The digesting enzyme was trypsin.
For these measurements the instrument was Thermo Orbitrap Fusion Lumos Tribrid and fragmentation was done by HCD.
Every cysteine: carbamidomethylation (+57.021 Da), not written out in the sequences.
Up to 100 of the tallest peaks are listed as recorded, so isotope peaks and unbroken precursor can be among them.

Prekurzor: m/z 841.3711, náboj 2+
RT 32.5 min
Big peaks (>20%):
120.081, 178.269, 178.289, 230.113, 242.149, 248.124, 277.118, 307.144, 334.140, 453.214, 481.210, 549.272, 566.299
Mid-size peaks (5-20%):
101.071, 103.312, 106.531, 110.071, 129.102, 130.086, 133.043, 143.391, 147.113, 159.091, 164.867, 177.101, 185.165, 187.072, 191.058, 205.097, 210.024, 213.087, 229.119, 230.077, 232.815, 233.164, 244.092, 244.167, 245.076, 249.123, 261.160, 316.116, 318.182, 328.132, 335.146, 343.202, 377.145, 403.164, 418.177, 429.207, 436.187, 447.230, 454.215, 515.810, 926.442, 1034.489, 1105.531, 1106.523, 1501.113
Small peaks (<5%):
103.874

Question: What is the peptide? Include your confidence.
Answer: {"FGGDEAAGLEADLECK": 0.99}

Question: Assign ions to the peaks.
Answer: {"147.11": "y1 +K", "307.14": "y2 +C", "436.19": "y3 +E", "549.27": "y4 +L", "1034.49": "y9", "1105.53": "y10 +A", "205.10": "b2 +FG", "377.15": "b4 +GD", "129.10": "y1-H2O", "130.09": "y1-NH3", "418.18": "y3-H2O", "177.10": "a2", "230.08": "int. GGD", "242.15": "int. AGL", "316.12": "int. DEA", "403.16": "int. LEC", "120.08": "Imm-F", "133.04": "Imm-C(cam)"}